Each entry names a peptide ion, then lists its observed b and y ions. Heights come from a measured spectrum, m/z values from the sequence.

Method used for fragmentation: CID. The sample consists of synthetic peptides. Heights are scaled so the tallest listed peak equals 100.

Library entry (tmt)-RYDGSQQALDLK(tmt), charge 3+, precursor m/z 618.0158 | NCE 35
- 193.639 <1%> [b1²⁺]
- 275.171 <1%> [b2²⁺]
- 332.684 <66%> [b3²⁺]
- 359.239 <1%> [y4²⁺]
- 361.195 <3%> [b4²⁺]
- 376.276 <39%> [y1]
- 386.271 <3%> [b1]
- 404.711 <5%> [b5²⁺]
- 458.787 <1%> [y6²⁺]
- 468.740 <17%> [b6²⁺]
- 489.360 <82%> [y2]
- 532.770 <74%> [b7²⁺]
- 549.335 <1%> [b2]
- 566.332 <4%> [y8²⁺]
- 568.288 <84%> [b8²⁺]
- 594.843 <17%> [y9²⁺]
- 604.387 <65%> [y3]
- 624.830 <7%> [b9²⁺]
- 664.362 <17%> [b3]
- 682.344 <100%> [b10²⁺]
- 717.471 <45%> [y4]
- 721.383 <2%> [b4]
- 733.888 <3%> [y11²⁺]
- 738.886 <28%> [b11²⁺]
- 788.508 <27%> [y5]
- 808.415 <2%> [b5]
- 916.567 <4%> [y6]
- 936.474 <5%> [b6]
- 1064.532 <4%> [b7]
- 1135.569 <4%> [b8]
- 1188.679 <13%> [y9]
- 1248.653 <1%> [b9]
- 1363.680 <2%> [b10]

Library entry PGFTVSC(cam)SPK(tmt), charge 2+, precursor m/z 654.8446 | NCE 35
- 302.150 <9%> [b3]
- 376.276 <11%> [y1]
- 403.198 <8%> [b4]
- 404.215 <2%> [y5²⁺]
- 473.328 <53%> [y2]
- 502.266 <10%> [b5]
- 560.361 <29%> [y3]
- 577.807 <4%> [y8²⁺]
- 589.298 <7%> [b6]
- 606.318 <2%> [y9²⁺]
- 720.391 <33%> [y4]
- 749.329 <4%> [b7]
- 807.423 <100%> [y5]
- 836.361 <7%> [b8]
- 906.492 <19%> [y6]
- 933.413 <1%> [b9]
- 1007.539 <11%> [y7]
- 1154.608 <2%> [y8]

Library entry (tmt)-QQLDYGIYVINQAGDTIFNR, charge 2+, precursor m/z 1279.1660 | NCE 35
- 358.229 <2%> [b1]
- 436.230 <4%> [y3]
- 486.287 <14%> [b2]
- 549.314 <3%> [y4]
- 599.371 <13%> [b3]
- 650.362 <71%> [y5]
- 714.398 <100%> [b4]
- 765.389 <5%> [y6]
- 822.410 <14%> [y7]
- 877.462 <24%> [b5]
- 893.448 <12%> [y8]
- 934.483 <28%> [b6]
- 1021.506 <14%> [y9]
- 1047.567 <46%> [b7]
- 1100.555 <1%> [y19²⁺]
- 1135.549 <40%> [y10]
- 1210.631 <38%> [b8]
- 1248.633 <42%> [y11]
- 1309.699 <36%> [b9]
- 1347.702 <27%> [y12]
- 1422.783 <31%> [b10]
- 1510.765 <47%> [y13]
- 1536.826 <12%> [b11]
- 1623.849 <9%> [y14]
- 1664.885 <13%> [b12]
- 1680.870 <33%> [y15]
- 1735.922 <13%> [b13]
- 1792.943 <3%> [b14]
- 1843.934 <95%> [y16]
- 1907.970 <48%> [b15]
- 1958.961 <23%> [y17]

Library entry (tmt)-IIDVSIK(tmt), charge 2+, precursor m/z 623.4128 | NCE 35
- 343.254 <28%> [b1]
- 376.276 <29%> [y1]
- 456.338 <15%> [b2]
- 489.360 <14%> [y2]
- 571.365 <100%> [b3]
- 576.392 <27%> [y3]
- 670.434 <15%> [b4]
- 675.460 <92%> [y4]
- 757.466 <18%> [b5]
- 790.487 <25%> [y5]
- 870.550 <11%> [b6]
- 903.571 <37%> [y6]

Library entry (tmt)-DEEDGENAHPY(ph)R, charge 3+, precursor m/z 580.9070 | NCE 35
- 175.119 <5%> [y1]
- 209.578 <2%> [y2²⁺]
- 258.104 <2%> [y3²⁺]
- 326.634 <10%> [y4²⁺]
- 345.197 <5%> [b1]
- 362.152 <4%> [y5²⁺]
- 418.149 <6%> [y2]
- 419.174 <11%> [y6²⁺]
- 474.240 <8%> [b2]
- 483.695 <4%> [y7²⁺]
- 512.206 <40%> [y8²⁺]
- 515.201 <100%> [y3]
- 569.719 <28%> [y9²⁺]
- 603.282 <8%> [b3]
- 613.760 <18%> [b9²⁺]
- 634.241 <4%> [y10²⁺]
- 652.260 <17%> [y4]
- 662.286 <6%> [b10²⁺]
- 698.762 <4%> [y11²⁺]
- 718.309 <33%> [b4]
- 723.297 <5%> [y5]
- 775.331 <7%> [b5]
- 783.801 <5%> [b11²⁺]
- 837.340 <3%> [y6]
- 904.373 <13%> [b6]
- 1018.416 <6%> [b7]
- 1089.453 <21%> [b8]

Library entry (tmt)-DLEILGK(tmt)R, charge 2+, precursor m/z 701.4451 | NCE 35
- 345.197 <10%> [b1]
- 408.287 <8%> [y5²⁺]
- 458.281 <4%> [b2]
- 472.808 <2%> [y6²⁺]
- 529.350 <100%> [y7²⁺]
- 532.377 <2%> [y2]
- 587.324 <28%> [b3]
- 589.398 <5%> [y3]
- 614.389 <10%> [b7²⁺]
- 813.492 <4%> [b5]
- 815.566 <14%> [y5]
- 870.513 <2%> [b6]
- 944.609 <5%> [y6]
- 1057.693 <8%> [y7]
- 1227.771 <7%> [b7]

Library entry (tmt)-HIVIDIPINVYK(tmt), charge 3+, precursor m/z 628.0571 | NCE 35
- 346.736 <1%> [b4²⁺]
- 376.276 <13%> [y1]
- 404.250 <22%> [b5²⁺]
- 460.792 <7%> [b6²⁺]
- 481.797 <25%> [y6²⁺]
- 509.318 <10%> [b7²⁺]
- 538.339 <8%> [y7²⁺]
- 539.339 <50%> [y2]
- 565.860 <5%> [b8²⁺]
- 579.382 <3%> [b3]
- 595.853 <1%> [y8²⁺]
- 638.407 <6%> [y3]
- 652.395 <1%> [y9²⁺]
- 672.416 <100%> [b10²⁺]
- 692.466 <2%> [b4]
- 752.450 <13%> [y4]
- 753.948 <11%> [b11²⁺]
- 807.493 <7%> [b5]
- 865.534 <2%> [y5]
- 920.577 <34%> [b6]
- 962.587 <9%> [y6]
- 1130.714 <2%> [b8]

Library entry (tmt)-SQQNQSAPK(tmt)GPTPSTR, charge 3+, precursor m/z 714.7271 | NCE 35
- 230.629 <14%> [y4²⁺]
- 276.167 <4%> [y2]
- 317.202 <10%> [b1]
- 445.261 <16%> [b2]
- 460.251 <24%> [y4]
- 536.819 <4%> [y8²⁺]
- 561.299 <2%> [y5]
- 573.319 <20%> [b3]
- 585.346 <100%> [y9²⁺]
- 620.864 <22%> [y10²⁺]
- 658.352 <20%> [y6]
- 664.380 <22%> [y11²⁺]
- 687.362 <26%> [b4]
- 728.409 <10%> [y12²⁺]
- 742.915 <30%> [b10²⁺]
- 785.431 <18%> [y13²⁺]
- 791.441 <4%> [b11²⁺]
- 815.421 <16%> [b5]
- 841.965 <40%> [b12²⁺]
- 849.460 <12%> [y14²⁺]
- 902.453 <24%> [b6]
- 913.490 <18%> [y15²⁺]
- 934.007 <8%> [b14²⁺]
- 973.490 <54%> [b7]
- 984.531 <38%> [b15²⁺]
- 1072.631 <4%> [y8]
- 1169.684 <36%> [y9]
- 1240.721 <6%> [y10]
- 1327.753 <4%> [y11]

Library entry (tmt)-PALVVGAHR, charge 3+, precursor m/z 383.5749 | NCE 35
- 156.593 <3%> [y2²⁺]
- 175.119 <7%> [y1]
- 192.111 <3%> [y3²⁺]
- 220.622 <12%> [y4²⁺]
- 270.156 <58%> [y5²⁺]
- 312.178 <8%> [y2]
- 319.690 <9%> [y6²⁺]
- 376.232 <1%> [y7²⁺]
- 398.260 <6%> [b2]
- 440.236 <100%> [y4]
- 487.803 <5%> [b8²⁺]
- 511.344 <53%> [b3]
- 539.305 <45%> [y5]
- 610.413 <82%> [b4]
- 638.373 <3%> [y6]
- 709.481 <5%> [b5]
- 766.502 <1%> [b6]

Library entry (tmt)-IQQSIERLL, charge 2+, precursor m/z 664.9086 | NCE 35
- 245.186 <4%> [y2]
- 343.254 <36%> [b1]
- 401.287 <37%> [y3]
- 471.313 <26%> [b2]
- 493.785 <1%> [y8²⁺]
- 530.330 <12%> [y4]
- 542.819 <100%> [b7²⁺]
- 599.371 <88%> [b3]
- 643.414 <16%> [y5]
- 686.403 <26%> [b4]
- 730.446 <19%> [y6]
- 799.488 <47%> [b5]
- 858.504 <17%> [y7]
- 928.530 <58%> [b6]
- 986.563 <59%> [y8]

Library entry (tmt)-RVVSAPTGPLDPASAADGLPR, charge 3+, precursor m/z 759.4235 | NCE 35
- 272.172 <1%> [y2]
- 420.269 <1%> [b6²⁺]
- 442.277 <20%> [y4]
- 470.793 <2%> [b7²⁺]
- 477.754 <5%> [y10²⁺]
- 485.340 <1%> [b2]
- 499.303 <6%> [b8²⁺]
- 535.267 <2%> [y11²⁺]
- 547.830 <3%> [b9²⁺]
- 557.304 <5%> [y5]
- 584.408 <2%> [b3]
- 591.809 <1%> [y12²⁺]
- 604.372 <12%> [b10²⁺]
- 628.341 <7%> [y6]
- 640.336 <6%> [y13²⁺]
- 661.885 <100%> [b11²⁺]
- 668.846 <2%> [y14²⁺]
- 671.440 <2%> [b4]
- 699.378 <6%> [y7]
- 710.411 <4%> [b12²⁺]
- 719.370 <3%> [y15²⁺]
- 742.477 <17%> [b5]
- 745.930 <7%> [b13²⁺]
- 786.410 <8%> [y8]
- 789.446 <2%> [b14²⁺]
- 803.415 <1%> [y17²⁺]
- 824.965 <5%> [b15²⁺]
- 839.530 <1%> [b6]
- 846.931 <1%> [y18²⁺]
- 857.448 <3%> [y9]
- 860.483 <3%> [b16²⁺]
- 896.465 <2%> [y19²⁺]
- 917.997 <23%> [b17²⁺]
- 940.578 <3%> [b7]
- 946.000 <3%> [y20²⁺]
- 954.500 <55%> [y10]
- 997.599 <5%> [b8]
- 1003.049 <3%> [b19²⁺]
- 1051.576 <3%> [b20²⁺]
- 1069.527 <5%> [y11]
- 1207.736 <2%> [b10]
- 1279.664 <1%> [y13]
- 1322.763 <5%> [b11]

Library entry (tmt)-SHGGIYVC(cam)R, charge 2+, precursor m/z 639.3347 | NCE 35
- 284.656 <7%> [b4²⁺]
- 299.144 <4%> [y4²⁺]
- 317.202 <55%> [b1]
- 335.150 <11%> [y2]
- 341.198 <41%> [b5²⁺]
- 355.686 <1%> [y5²⁺]
- 422.729 <70%> [b6²⁺]
- 434.218 <13%> [y3]
- 454.261 <49%> [b2]
- 472.264 <25%> [b7²⁺]
- 481.237 <31%> [y8²⁺]
- 511.283 <16%> [b3]
- 552.279 <21%> [b8²⁺]
- 568.304 <25%> [b4]
- 597.281 <35%> [y4]
- 681.388 <53%> [b5]
- 710.365 <6%> [y5]
- 767.387 <36%> [y6]
- 824.408 <100%> [y7]
- 844.451 <52%> [b6]
- 943.520 <58%> [b7]
- 961.467 <75%> [y8]
- 1103.551 <22%> [b8]